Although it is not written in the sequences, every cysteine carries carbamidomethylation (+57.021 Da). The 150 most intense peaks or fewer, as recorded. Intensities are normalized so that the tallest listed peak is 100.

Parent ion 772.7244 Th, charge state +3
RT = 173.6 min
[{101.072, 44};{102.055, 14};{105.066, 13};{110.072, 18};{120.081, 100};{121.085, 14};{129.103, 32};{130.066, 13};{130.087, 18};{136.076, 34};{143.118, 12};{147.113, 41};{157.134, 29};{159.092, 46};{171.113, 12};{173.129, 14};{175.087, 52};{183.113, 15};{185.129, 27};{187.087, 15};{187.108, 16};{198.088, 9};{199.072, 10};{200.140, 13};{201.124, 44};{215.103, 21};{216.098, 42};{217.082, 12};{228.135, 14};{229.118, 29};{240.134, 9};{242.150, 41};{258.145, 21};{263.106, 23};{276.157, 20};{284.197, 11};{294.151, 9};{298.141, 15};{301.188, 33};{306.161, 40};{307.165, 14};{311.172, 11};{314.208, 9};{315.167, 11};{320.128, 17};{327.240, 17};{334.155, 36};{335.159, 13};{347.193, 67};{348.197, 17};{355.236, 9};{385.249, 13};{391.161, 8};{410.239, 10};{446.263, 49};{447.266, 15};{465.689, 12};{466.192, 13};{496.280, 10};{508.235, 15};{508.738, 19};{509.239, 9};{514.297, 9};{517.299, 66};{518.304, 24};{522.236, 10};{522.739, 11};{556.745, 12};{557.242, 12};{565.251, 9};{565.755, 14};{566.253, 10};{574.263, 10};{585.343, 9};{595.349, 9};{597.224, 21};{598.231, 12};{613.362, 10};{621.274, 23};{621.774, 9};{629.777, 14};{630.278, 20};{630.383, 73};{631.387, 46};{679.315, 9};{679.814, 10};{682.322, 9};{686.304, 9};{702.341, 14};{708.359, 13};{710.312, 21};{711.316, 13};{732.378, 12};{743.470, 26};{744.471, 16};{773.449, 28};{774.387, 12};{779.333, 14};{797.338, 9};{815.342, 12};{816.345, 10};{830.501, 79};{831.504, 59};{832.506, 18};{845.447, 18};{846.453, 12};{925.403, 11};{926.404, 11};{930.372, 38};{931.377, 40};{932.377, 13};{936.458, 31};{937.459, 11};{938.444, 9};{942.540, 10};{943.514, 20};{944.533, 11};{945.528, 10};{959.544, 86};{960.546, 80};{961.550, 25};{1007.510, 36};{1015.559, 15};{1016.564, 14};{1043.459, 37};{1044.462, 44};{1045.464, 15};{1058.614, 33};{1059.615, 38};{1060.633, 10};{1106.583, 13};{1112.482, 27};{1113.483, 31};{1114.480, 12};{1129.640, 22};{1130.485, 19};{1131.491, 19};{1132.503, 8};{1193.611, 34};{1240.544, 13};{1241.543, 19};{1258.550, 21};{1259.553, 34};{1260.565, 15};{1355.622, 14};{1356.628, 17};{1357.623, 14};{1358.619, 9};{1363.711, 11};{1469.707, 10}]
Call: FWSQHEDISQVESILAVAEK (secure, 99%)
Calculated mass: 2315.1434 Da
Error: +3.4 ppm
Explained intensity: 69%
Cleavages seen: 16 of 19
Taxon: Gallus gallus
Assignments: 101.072 imm(Q), 102.055 imm(E), 110.072 imm(H), 120.081 imm(F), 121.085 imm(F) iso1, 129.103 y1-H2O, 130.066 y2-NH3^2, 130.087 y1-NH3, 143.118 internal AV-CO, 147.113 y1, 157.134 internal LA-CO, 159.092 imm(W), 171.113 internal AV, 173.129 internal IS-CO, 183.113 internal IS-H2O, 185.129 internal LA, 198.088 internal SQ-H2O, 199.072 internal ES-H2O, 200.140 internal QV-CO, 201.124 internal IS, 216.098 internal SQ, 217.082 internal ES, 228.135 internal QV, 229.118 internal DI, 242.150 internal AVA, 258.145 y2-H2O, 276.157 y2, 284.197 internal LAV, 306.161 a2, 307.165 a2 iso1, 314.208 internal SIL, 315.167 internal SQV, 334.155 b2, 335.159 b2 iso1, 347.193 y3, 348.197 y3 iso1, 355.236 internal LAVA, 446.263 y4, 447.266 y4 iso1, 465.689 b7^2, 466.192 b7^2 iso1, 517.299 y5, 518.304 y5 iso1, 522.236 b8^2, 522.739 b8^2 iso1, 556.745 b9-H2O^2, 557.242 b9-H2O^2 iso1, 565.755 b9^2, 566.253 b9^2 iso1, 613.362 y6-NH3, 621.274 b10-NH3^2, 621.774 b10-NH3^2 iso1, 629.777 b10^2, 630.278 b10^2 iso1, 630.383 y6, 631.387 y6 iso1, 679.315 b11^2, 679.814 b11^2 iso1, 686.304 b5, 743.470 y7, 744.471 y7 iso1, 797.338 b6-H2O, 815.342 b6, 816.345 b6 iso1, 830.501 y8, 831.504 y8 iso1, 832.506 y8 iso2, 930.372 b7, 931.377 b7 iso1, 932.377 b7 iso2, 959.544 y9, 960.546 y9 iso1, 961.550 y9 iso2, 1043.459 b8, 1044.462 b8 iso1, 1045.464 b8 iso2, 1058.614 y10, 1059.615 y10 iso1, 1112.482 b9-H2O, 1113.483 b9-H2O iso1, 1114.480 b9-H2O iso2, 1130.485 b9, 1131.491 b9 iso1, 1132.503 b9 iso2, 1240.544 b10-H2O, 1241.543 b10-H2O iso1, 1258.550 b10

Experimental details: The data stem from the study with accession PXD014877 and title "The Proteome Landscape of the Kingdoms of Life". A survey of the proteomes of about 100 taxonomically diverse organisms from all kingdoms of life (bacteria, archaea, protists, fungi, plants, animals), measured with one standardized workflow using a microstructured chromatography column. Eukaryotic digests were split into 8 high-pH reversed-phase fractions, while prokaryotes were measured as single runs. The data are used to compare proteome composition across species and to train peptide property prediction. Experimental condition: organism: Gallus gallus; fraction: high-pH fraction 7. Digestion was done with trypsin. Instrument: Q Exactive (fragmentation by HCD).